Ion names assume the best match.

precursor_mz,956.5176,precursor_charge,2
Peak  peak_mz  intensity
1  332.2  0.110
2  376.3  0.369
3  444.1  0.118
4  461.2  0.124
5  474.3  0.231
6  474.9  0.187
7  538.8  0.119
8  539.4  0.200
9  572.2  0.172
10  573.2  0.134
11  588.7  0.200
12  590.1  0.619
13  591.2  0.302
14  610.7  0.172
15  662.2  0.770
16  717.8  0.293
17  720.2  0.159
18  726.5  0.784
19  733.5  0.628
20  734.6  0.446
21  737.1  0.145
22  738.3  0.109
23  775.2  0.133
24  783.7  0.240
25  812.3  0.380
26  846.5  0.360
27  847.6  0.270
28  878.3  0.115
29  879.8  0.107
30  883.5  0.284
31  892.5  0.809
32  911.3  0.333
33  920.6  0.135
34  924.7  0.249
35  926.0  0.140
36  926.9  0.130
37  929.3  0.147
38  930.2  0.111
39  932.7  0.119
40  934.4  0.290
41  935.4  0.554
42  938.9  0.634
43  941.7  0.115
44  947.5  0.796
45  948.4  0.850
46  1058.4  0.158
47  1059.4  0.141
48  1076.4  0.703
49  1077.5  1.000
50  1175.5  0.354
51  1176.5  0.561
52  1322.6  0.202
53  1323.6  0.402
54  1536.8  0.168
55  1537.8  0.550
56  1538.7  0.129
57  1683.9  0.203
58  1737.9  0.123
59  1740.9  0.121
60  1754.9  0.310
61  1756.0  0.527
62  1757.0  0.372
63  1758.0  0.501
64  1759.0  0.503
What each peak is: {"y11++": 892.5, "y8++": 726.5, "y7++": 662.2, "y5": 1076.4, "y2": 733.5, "b5": 590.1, "y10++": 812.3, "y1": 376.3, "y3": 846.5, "y6": 1175.5, "b5 isotope": 591.2, "y9++": 783.7, "y7": 1322.6, "y6++": 588.7, "b5-H2O": 572.2, "b11": 1536.8, "b6-NH3": 720.2, "b6": 737.1, "b4": 461.2, "b4-NH3": 444.1}
Hits:
1. [+42.0106]-SC[+57.0215]GNEFVETLK[+229.1629]K[+229.1629] (confidence 0.99)
Chemical formula: C78[13C]8H140N18[15N]2O26S | Theoretical neutral mass: 1911.0177 Da | Precursor error: +1.5 ppm | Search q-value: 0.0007 | Protein match: HAUS augmin-like complex subunit 3 (HAUS3, Q68CZ6) | Protein positions: 2-13 | Protein's organism: Homo sapiens | Observed mass: 1911.021 Da | Order not shown by the fragments: E8-T9

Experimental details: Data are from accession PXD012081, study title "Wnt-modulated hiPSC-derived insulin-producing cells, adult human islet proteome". Species of origin: Homo sapiens. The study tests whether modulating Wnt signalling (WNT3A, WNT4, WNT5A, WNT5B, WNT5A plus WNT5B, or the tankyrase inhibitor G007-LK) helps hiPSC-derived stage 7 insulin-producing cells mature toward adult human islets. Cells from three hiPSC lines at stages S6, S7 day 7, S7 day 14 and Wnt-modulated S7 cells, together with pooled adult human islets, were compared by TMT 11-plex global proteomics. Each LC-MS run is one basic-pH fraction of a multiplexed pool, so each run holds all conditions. The sample: run type: fraction series; material: hiPSC-derived pancreatic endocrine cells and adult pancreatic islets (mixed in TMT pool); extract: basic pH reversed-phase peptide fraction. Proteins were digested with trypsin. Mass spectrometer Orbitrap Fusion, fragmentation CID. Fragment m/z values are accurate only to about 0.5.